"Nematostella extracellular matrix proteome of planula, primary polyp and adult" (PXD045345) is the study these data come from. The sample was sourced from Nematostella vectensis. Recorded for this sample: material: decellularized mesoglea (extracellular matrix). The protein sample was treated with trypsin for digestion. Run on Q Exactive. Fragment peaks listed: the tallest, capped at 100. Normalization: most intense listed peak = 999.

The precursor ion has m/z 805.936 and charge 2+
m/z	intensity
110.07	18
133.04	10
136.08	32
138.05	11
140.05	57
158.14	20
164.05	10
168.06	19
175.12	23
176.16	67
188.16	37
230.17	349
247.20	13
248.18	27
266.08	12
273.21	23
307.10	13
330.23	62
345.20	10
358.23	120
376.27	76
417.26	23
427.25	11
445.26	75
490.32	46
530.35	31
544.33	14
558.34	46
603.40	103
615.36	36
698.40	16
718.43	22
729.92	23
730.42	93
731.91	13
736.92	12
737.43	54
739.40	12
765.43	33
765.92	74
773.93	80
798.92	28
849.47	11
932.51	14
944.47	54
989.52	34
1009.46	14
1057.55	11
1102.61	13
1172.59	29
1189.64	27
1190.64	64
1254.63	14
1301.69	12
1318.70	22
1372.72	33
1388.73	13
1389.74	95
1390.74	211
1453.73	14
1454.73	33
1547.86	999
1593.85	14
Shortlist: {"[TMT6plex]-QSLGM[Oxidation]MDLNK[TMT6plex]": 0.90, "[TMT6plex]-QSLGMM[Oxidation]DLNK[TMT6plex]": 0.05}
Elemental formula: C62[13C]8H121N15[15N]2O21S2
Calculated monoisotopic mass: 1609.8573 Da
Explained intensity: 35%
Bond coverage: 9 of 9
Neutral mass: 1609.857 Da
Order not shown by the fragments: none
Peaks accounted for (top candidate): 230.17 cleaved tag | 330.23 a1 | 358.23 b1 | 376.27 y1 | 417.26 a2 | 427.25 b2-H2O | 445.26 b2 | 490.32 y2 | 530.35 a3 | 558.34 b3 | 603.40 y3 | 615.36 b4 | 698.40 b5-CH4SO | 718.43 y4 | 773.93 prec-CH4SO++ | 849.47 y5 | 932.51 y6-CH4SO | 944.47 b7-CH4SO | 989.52 y7-CH4SO | 1057.55 b8-CH4SO | 1102.61 y8-CH4SO | 1189.64 y9-CH4SO